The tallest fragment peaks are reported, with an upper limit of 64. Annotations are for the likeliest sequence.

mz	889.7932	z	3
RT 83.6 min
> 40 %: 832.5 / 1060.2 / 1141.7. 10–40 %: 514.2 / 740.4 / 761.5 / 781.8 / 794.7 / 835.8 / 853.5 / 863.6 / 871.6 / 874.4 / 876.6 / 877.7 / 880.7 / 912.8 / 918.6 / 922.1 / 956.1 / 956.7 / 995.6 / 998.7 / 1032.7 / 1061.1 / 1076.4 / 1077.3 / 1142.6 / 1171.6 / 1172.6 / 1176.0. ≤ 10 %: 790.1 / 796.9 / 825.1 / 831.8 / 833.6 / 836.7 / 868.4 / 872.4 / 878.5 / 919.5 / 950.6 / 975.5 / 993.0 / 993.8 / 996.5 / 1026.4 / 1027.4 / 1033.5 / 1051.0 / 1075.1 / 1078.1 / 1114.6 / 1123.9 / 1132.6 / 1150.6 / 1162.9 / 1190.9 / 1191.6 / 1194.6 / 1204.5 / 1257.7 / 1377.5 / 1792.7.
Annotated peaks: 514.2 -> y4, 740.4 -> y6 +PE, 876.6 -> y7 +K(+8.01), 975.5 -> y8 +V, 796.9 -> y13++, 853.5 -> y14++ +L, 922.1 -> y15++ +H, 995.6 -> y16++ +F, 1060.2 -> y17++ +E, 1141.7 -> y18++ +Y, 761.5 -> y18+++, 794.7 -> y19+++ +V, 832.5 -> y20+++ +N, 825.1 -> b7, 1204.5 -> b10 +HLE, 1176.0 -> b20++, 1051.0 -> y17-H2O++, 1132.6 -> y18-H2O++, 781.8 -> b13-NH3++ or b13-H2O++
First choice: GDNVYEFHLEFLDLVK(+8.01)PEPVYK(+8.01)
Estimated confidence: 99%
Mods: a heavy SILAC label on K16 and a heavy SILAC label on K22
Formula: C114[13C]12H183N23[15N]4O36
Calculated monoisotopic mass: 2666.3603 Da
Intensity explained: 44%
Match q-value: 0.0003
Species: Homo sapiens
Residues whose order the peaks leave open: G1-D2, F11-L14, P17-E18, P19-V20, Y21-K22

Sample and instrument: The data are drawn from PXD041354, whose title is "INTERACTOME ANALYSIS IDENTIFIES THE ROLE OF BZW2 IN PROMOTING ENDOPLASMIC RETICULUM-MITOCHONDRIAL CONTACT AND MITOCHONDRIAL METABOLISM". The sample derives from Homo sapiens. Anti-FLAG M2 pull-down from SILAC-labelled HEK293 lysates (heavy Lys8/Arg10), on-bead SDS elution, methanol/chloroform precipitation, trypsin digest, C18 desalting; nanoLC C18 reversed phase, Orbitrap Fusion positive mode, data-dependent CID ion-trap MS/MS. Sample details: strain: HEK293; material: cells; genotype: stable BZW2 expression; extract: anti-FLAG immunoprecipitation. Enzymatic digestion was performed using trypsin. Fragmentation by CID; spectra measured on Orbitrap Fusion. Low-resolution MS/MS; allow 0.5 m/z on fragment masses.